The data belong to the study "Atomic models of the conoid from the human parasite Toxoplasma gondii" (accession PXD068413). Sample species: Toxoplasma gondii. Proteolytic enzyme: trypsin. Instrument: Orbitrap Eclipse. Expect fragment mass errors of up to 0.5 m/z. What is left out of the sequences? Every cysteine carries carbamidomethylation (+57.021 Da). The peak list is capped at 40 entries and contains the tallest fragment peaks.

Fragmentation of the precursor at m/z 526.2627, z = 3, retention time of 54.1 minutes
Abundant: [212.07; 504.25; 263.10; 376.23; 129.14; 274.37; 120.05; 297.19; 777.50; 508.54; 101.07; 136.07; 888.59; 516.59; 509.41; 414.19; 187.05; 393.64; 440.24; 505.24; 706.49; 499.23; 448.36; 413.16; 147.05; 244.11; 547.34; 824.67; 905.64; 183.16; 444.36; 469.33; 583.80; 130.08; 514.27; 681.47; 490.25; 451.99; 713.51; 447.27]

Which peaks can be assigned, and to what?
147.05 y1 +K | 706.49 y6 | 777.50 y7 +A | 905.64 y8 +Q | 263.10 b2 +DM[Oxidation] | 376.23 b3 +I | 504.25 b4 +Q | 129.14 y1-H2O | 444.36 y8-H2O(2+) | 505.24 b4 M+1

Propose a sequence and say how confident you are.
1) DM[Oxidation]IQPAQAEM[Oxidation]VLAK - 0.99

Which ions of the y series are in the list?
y1, y6, y7 and y8.

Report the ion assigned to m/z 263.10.
m/z 263.10 corresponds to b2, i.e. the first 2 residues (DM), charge 1+.

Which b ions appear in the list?
b2, b3 and b4.